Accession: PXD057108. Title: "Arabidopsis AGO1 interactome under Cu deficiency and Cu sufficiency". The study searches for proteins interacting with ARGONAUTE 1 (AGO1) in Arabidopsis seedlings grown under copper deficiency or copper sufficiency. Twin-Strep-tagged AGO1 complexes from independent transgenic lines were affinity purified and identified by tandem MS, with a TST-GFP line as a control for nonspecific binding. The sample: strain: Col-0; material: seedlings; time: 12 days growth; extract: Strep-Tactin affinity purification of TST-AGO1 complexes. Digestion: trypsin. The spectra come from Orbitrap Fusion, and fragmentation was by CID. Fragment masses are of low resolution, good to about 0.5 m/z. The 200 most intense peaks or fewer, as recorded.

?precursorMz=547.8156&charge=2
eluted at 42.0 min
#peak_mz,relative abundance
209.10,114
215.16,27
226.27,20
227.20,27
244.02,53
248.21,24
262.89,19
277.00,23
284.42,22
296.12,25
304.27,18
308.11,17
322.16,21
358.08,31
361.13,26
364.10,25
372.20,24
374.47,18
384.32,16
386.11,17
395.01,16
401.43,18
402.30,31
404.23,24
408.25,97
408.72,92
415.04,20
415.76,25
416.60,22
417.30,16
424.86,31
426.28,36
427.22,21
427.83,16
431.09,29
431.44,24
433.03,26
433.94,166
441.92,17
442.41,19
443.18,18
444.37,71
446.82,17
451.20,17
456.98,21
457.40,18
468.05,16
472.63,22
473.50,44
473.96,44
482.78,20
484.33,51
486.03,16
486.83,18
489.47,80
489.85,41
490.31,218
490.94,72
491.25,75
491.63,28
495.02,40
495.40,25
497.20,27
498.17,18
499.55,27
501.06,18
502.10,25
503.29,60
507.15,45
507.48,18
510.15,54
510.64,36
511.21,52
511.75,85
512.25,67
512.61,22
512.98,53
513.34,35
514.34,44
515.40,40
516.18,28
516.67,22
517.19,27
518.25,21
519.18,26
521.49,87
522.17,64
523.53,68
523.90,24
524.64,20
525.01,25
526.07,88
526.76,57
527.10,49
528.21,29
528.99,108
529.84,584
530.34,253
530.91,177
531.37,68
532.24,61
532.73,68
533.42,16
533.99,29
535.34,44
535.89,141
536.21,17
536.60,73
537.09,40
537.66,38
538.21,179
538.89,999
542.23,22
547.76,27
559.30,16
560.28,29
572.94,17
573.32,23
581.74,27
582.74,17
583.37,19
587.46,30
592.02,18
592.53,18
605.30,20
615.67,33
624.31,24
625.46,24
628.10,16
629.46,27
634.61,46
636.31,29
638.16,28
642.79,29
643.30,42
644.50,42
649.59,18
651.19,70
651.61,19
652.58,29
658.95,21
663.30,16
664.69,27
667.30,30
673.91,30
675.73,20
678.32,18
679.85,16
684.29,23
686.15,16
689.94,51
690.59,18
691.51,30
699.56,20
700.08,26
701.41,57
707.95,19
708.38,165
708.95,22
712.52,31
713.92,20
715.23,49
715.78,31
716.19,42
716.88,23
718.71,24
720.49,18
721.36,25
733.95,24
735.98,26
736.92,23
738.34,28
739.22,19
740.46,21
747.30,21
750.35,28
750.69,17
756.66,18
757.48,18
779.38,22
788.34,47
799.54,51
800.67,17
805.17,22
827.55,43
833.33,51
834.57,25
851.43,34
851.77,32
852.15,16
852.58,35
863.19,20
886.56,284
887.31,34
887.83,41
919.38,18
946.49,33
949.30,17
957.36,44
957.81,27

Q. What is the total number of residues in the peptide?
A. Residue count: 10.

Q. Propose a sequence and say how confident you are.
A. HASLLESLPK
Certainty: near certain
Other contenders: n/a

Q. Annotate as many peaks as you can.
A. 209.10 = b2, 296.12 = b3, 444.37 = y4, 538.89 = prec-H2O++, 738.34 = b7, 851.43 = b8, 886.56 = y8

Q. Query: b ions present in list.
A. b2, b3, b7 and b8.

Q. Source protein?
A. Nuclear pore complex protein NUP58 (NUP58, Q8RWH9), residues 297 to 306 (shared; other genes: 3).

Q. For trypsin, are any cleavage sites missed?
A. Zero.